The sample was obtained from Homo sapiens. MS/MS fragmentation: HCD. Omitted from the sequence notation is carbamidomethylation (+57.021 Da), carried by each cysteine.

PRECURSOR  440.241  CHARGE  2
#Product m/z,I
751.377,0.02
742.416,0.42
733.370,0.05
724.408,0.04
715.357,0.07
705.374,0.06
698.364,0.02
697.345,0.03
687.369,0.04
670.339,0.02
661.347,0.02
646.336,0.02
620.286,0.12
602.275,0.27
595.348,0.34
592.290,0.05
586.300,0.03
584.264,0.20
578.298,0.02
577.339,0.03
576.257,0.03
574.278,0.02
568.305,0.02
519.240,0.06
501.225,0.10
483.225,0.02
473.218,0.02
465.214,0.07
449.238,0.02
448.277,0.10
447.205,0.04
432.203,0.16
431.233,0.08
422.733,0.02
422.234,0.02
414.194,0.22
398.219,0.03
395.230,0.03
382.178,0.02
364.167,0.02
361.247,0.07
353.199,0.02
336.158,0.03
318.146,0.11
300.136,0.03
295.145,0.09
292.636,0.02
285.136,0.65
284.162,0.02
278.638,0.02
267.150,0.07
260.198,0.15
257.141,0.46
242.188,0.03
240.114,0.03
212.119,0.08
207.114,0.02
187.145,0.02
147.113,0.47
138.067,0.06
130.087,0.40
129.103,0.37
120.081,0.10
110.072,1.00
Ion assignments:
147.11 y1
260.20 y2
361.25 y3
448.28 y4
595.35 y5
742.42 y6
285.14 b2
432.20 b3
519.24 b4
620.29 b5
733.37 b6
129.10 y1-18
130.09 y1-17
242.19 y2-18
577.34 y5-18
724.41 y6-18
414.19 b3-18
501.23 b4-18
602.28 b5-18
715.36 b6-18
257.14 a2
592.29 a5
705.37 a6
431.23 precursor-18^2
267.15 internal FF-28
295.15 internal FF
318.15 internal FST-18
336.16 internal FST
364.17 internal FFS-18
382.18 internal FFS
449.24 internal FSTL
483.23 internal FFST
110.07 immonium H
120.08 immonium F
Putative peptide: HFFSTLK
Reliability: near certain
Modified residues: none
Formula: C43H62N10O10
Theoretical neutral mass: 878.4650 Da
Share of listed intensity explained: 86%
Cleavages seen: 6 of 6
Protein match: Acylglycerol kinase, mitochondrial (AGK, Q53H12)
Location: 236-242
Taxon: Homo sapiens
Measured neutral mass: 878.467 Da
Order not fixed by the main ion series: none